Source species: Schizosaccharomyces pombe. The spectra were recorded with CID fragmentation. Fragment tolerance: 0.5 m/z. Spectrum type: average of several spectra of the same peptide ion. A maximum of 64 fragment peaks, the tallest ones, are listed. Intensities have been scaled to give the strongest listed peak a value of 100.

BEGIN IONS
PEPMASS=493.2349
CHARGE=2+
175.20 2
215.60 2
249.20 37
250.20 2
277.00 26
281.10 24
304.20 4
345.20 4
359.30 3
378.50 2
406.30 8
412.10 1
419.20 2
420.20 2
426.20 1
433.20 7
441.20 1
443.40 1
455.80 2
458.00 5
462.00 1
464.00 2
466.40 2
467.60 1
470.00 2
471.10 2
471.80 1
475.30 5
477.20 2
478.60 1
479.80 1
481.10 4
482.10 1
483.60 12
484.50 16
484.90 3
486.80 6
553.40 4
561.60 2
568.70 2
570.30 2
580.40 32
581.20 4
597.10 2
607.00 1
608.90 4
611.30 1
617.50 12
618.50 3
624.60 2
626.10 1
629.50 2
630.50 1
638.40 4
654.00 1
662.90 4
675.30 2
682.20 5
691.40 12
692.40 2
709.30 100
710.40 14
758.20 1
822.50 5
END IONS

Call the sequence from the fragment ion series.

A neutral mass of 984.455 Da follows from the precursor at m/z 493.2349 with charge 2+.

y ions in order from the C-terminus, measured from water plus a proton (19.018):
y2 304.20: +285.18 = possibly E + R, or V + W
y3 433.20: +129.00 = E
y4 580.40: +147.20 = F
y5 709.30: +128.90 = E
y6 822.50: +113.20 = L/I
From the final y ion to the full peptide (MH+): 162.96 = Y

The b series goes from the N-terminus, and its starting value is a proton (1.007):
b2 277.00: +275.99 = possibly E + F, or E + M(+15.99), or L/I + Y
b3 406.30: +129.30 = E
b4 553.40: +147.10 = F
b5 682.20: +128.80 = E
Whole peptide (MH+, less water) minus the last b ion: 285.25 = possibly E + R, or V + W

Together the steps give YLEFE{285.18}, with each open stretch written as its mass. Each L may be isoleucine.

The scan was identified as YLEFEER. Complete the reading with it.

- ER: calculated 285.144, observed 285.18
The peptide's calculated mass is 984.455 Da.

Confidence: firm, 99%
Peak labels: 249.20 a2, 277.00 b2, 304.20 y2, 406.30 b3, 433.20 y3, 484.50 precursor-H2O^2, 553.40 b4, 580.40 y4, 682.20 b5, 691.40 y5-H2O, 709.30 y5, 710.40 y5 M+1, 822.50 y6